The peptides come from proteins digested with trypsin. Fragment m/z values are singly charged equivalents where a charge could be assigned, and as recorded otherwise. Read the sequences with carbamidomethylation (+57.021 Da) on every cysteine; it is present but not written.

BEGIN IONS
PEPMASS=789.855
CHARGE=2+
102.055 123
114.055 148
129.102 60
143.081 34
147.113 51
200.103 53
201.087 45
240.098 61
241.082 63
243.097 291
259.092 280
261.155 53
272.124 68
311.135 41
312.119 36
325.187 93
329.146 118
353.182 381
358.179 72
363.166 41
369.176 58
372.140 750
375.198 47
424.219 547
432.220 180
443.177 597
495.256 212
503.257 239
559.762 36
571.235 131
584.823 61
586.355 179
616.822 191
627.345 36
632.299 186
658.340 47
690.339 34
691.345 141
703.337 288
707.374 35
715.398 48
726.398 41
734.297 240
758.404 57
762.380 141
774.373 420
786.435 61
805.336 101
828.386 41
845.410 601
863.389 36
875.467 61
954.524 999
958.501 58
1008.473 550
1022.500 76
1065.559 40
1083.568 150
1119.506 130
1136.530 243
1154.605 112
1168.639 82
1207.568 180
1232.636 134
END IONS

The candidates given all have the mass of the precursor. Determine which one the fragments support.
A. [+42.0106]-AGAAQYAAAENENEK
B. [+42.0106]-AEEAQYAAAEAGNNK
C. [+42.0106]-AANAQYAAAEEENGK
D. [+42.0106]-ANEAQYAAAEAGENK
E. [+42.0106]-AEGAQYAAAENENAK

B, that is, [+42.0106]-AEEAQYAAAEAGNNK.

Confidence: very strong, 99%
Matched peaks:
  102.055 imm E
  114.055 b1
  129.102 y1-H2O
  143.081 int AA
  147.113 y1
  200.103 int AQ
  201.087 int EA
  241.082 int EE-H2O
  243.097 b2
  259.092 int EE
  261.155 y2
  272.124 int AAE
  311.135 int EAQ-H2O
  329.146 int EAQ
  363.166 int AQY
  372.140 b3
  375.198 y3
  432.220 y4
  443.177 b4
  503.257 y5
  559.762 y11-H2O²⁺
  571.235 b5
  632.299 y6
  703.337 y7
  734.297 b6
  774.373 y8
  805.336 b7
  828.386 y9-NH3
  845.410 y9
  1008.473 y10
  1119.506 y11-NH3
  1136.530 y11
  1207.568 y12